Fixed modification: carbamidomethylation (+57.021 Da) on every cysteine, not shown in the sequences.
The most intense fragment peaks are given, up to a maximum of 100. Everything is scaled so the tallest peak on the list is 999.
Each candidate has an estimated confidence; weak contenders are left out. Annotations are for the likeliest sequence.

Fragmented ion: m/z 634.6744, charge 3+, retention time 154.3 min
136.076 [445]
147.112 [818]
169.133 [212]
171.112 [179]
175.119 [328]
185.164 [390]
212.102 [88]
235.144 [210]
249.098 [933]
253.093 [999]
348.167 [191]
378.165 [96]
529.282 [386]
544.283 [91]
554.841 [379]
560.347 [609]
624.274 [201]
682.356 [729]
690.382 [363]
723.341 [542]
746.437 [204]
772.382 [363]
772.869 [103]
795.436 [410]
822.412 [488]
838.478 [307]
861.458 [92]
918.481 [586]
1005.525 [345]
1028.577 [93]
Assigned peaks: 147.112 [y1], 253.093 [b2], 624.274 [b6], 723.341 [b7], 772.382 [b14^2+], 822.412 [b8], 838.478 [y7]
Leading candidate: DHGNTVVVIEHNLDVIK
Confidence in the match: highly likely
Runners-up: nothing close
Modified residues: none | Molecular formula: C83H136N24O27 | Matched intensity: 33% | Bond coverage: 7 of 16 | Protein match: UvrABC system protein A (uvrA, Q88QK7) | Position in protein: 879-895 | Protein's organism: Pseudomonas putida | Measured neutral mass: 1901.001 Da | Residues the ladder does not order: D1-H2, G3-V6, I9-E10, H11-D14, V15-I16

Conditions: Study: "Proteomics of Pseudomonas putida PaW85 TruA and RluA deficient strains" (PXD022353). The biological material was derived from Pseudomonas putida KT2440. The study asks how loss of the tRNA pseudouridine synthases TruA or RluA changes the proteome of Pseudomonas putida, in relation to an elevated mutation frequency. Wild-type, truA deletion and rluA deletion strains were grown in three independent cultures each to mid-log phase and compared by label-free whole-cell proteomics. The sample: strain: PaW85 (KT2440 isogenic); material: whole cells; genotype: wild type; medium: M9 glucose + casamino acids; time: mid-log phase. Protein digestion was performed with trypsin. Analysis was carried out on LTQ Orbitrap XL.